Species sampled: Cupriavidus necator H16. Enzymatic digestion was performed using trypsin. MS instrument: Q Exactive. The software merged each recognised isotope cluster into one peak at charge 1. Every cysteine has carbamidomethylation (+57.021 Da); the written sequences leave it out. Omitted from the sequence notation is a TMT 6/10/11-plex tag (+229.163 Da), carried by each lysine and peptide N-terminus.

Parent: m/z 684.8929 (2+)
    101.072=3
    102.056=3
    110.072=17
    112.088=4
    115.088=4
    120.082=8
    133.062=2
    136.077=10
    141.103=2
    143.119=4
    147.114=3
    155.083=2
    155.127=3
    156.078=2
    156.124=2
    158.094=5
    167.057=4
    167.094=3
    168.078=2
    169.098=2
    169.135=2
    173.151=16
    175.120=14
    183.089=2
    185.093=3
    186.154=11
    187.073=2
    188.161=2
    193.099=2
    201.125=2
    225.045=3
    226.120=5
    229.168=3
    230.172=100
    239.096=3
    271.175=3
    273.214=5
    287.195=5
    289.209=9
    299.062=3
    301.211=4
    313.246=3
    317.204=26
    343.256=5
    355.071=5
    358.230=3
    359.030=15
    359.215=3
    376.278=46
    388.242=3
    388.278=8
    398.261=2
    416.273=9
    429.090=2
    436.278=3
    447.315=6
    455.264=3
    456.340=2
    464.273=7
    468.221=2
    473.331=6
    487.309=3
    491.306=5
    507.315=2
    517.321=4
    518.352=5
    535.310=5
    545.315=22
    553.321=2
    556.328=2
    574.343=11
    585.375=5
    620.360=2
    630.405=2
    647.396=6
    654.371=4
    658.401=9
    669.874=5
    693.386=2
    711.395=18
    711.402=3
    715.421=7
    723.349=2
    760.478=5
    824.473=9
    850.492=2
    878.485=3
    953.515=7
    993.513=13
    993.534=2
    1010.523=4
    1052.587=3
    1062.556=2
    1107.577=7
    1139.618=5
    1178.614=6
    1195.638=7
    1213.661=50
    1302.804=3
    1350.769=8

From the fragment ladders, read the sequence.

With a charge of 2+, the precursor at m/z 684.8929 amounts to 1367.771 Da as a neutral molecule.

y series, C-terminal end first, starting from the mass of water plus a proton (19.018):
y1 376.278: +357.260 = K(+229.16)
y2 491.306: +115.028 = D
y3 654.371: +163.065 = Y
y4 711.395: +57.024 = G
y5 824.473: +113.078 = L/I
y6 953.515: +129.042 = E
y7 1052.587: +99.072 = V
MH+ minus the last y ion: 316.19 = S with the terminal +229.16

From the N-terminus, the b series, with one proton (1.007) as its origin:
b1 317.204: +316.197 = S with the terminal +229.16
b2 416.273: +99.069 = V
b3 545.315: +129.042 = E
b4 658.401: +113.086 = L/I
b5 715.421: +57.020 = G
b6 878.485: +163.064 = Y
b7 993.513: +115.028 = D
Difference between MH+ less water and the last b ion: 357.25 = K(+229.16)

The match is SVELGYDK (calculated mass 1367.770 Da). The masses do not tell L from I, so that choice is not read from the ladders.

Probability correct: 99%
Fragment matches: 102.06 -> imm E, 136.08 -> imm Y, 230.17 -> tag ion, 289.21 -> a1, 317.20 -> b1, 376.28 -> y1, 388.28 -> a2, 398.26 -> b2-H2O, 416.27 -> b2, 491.31 -> y2, 517.32 -> a3, 545.32 -> b3, 630.41 -> a4, 654.37 -> y3, 658.40 -> b4, 693.39 -> y4-H2O, 711.40 -> y4, 715.42 -> b5, 824.47 -> y5, 850.49 -> a6, 878.49 -> b6, 953.52 -> y6, 993.51 -> b7, 1052.59 -> y7